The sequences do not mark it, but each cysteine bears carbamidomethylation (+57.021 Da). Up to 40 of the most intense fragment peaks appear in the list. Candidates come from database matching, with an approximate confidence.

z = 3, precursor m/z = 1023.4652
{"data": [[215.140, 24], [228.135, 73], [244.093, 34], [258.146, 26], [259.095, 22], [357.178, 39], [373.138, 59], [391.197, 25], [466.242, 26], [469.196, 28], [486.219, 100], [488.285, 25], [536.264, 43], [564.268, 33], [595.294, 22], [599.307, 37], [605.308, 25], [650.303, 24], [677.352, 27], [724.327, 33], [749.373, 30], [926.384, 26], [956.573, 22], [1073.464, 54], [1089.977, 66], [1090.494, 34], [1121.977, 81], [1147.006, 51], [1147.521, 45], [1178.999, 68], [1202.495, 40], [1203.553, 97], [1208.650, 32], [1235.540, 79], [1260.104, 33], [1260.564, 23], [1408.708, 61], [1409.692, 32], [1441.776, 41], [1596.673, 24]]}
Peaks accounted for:
* 486.22 = b4+
* 1203.55 = y21-CH4SO++
* 1121.98 = y19++
* 1235.54 = y21++
* 228.14 = b2+
* 1179.00 = y20++
* 1089.98 = y19-CH4SO++
* 1408.71 = b12+
* 373.14 = internal NEE
* 1073.46 = y9+
* 1147.01 = y20-CH4SO++
* 1202.50 = y10+
* 357.18 = b3+
* 599.31 = b5+
* 244.09 = internal NE
* 724.33 = y6+
* 1208.65 = b10+
* 469.20 = b4-NH3+
* 466.24 = y4+
* 926.38 = y8+
* 259.10 = internal EE
* 595.29 = y5+
Proposed sequence: INEEIINPERAEPDM[+15.9949]VEFSDEEAYGR [0.99]
PTMs: oxidation on M15
Elemental formula: C130H198N34O50S
Theoretical neutral mass: 3067.3717 Da
Precursor mass error: +0.7 ppm
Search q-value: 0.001
From protein: Matrin-type domain-containing protein (prp-9, Q22469)
Protein positions: 113-138
Species: Caenorhabditis elegans
Neutral mass: 3067.374 Da

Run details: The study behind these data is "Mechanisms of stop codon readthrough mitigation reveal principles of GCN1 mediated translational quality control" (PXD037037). Species in the dataset: Caenorhabditis elegans and Homo sapiens. Digestion of the proteins employed trypsin. Tandem mass spectra were obtained on Q Exactive HF by means of HCD fragmentation.